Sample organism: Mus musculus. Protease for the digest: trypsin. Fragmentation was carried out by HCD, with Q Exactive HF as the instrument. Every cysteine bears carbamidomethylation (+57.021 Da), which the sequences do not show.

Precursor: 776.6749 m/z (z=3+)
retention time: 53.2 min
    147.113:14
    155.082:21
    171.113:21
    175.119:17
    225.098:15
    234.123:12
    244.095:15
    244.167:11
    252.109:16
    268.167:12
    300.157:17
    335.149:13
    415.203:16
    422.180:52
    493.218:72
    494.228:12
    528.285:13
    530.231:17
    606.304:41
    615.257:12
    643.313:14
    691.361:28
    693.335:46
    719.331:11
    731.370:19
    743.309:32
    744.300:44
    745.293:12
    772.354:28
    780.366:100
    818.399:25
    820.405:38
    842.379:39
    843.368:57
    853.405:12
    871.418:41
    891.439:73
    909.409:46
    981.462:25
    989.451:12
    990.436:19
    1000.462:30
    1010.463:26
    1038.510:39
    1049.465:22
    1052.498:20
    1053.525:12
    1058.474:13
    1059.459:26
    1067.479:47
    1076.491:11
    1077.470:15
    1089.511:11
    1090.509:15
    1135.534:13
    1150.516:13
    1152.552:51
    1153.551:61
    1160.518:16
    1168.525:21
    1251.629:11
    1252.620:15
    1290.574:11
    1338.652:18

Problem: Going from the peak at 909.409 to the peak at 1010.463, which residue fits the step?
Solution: The match is threonine (T): gap 101.054, residue mass 101.048.

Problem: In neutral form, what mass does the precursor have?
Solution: (m/z − 1.00728) × 3 = 2327.003 Da.

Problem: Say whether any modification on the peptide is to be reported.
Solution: Reportable modification: yes; oxidation on M4.

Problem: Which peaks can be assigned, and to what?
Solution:
780.366 y7
493.218 y4
422.180 y3
1067.479 y10
693.335 y6
909.409 y8
871.418 b8
606.304 y5
1000.462 b9
772.354 b7
1010.463 y9
1049.465 y10-H2O
155.082 b2
1168.525 y11
175.119 y1
415.203 b4
643.313 b6
335.149 y2
528.285 b5
1150.516 y11-H2O
853.405 b8-H2O
268.167 b3

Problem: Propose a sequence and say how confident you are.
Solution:
1. GPIM(+15.99)LDEVECTGTESSLASCR (prob. 99%)
Probable second peptide in the scan: NHYQAEVFSVNFAESEEAKK (3+), giving y1 147.113, b2 252.109, y6 691.361, b6 743.309, y7 820.405, b7 842.379, y8 891.439, b8 989.451, y9 1038.510, y10 1152.552, y11 1251.629, y12 1338.652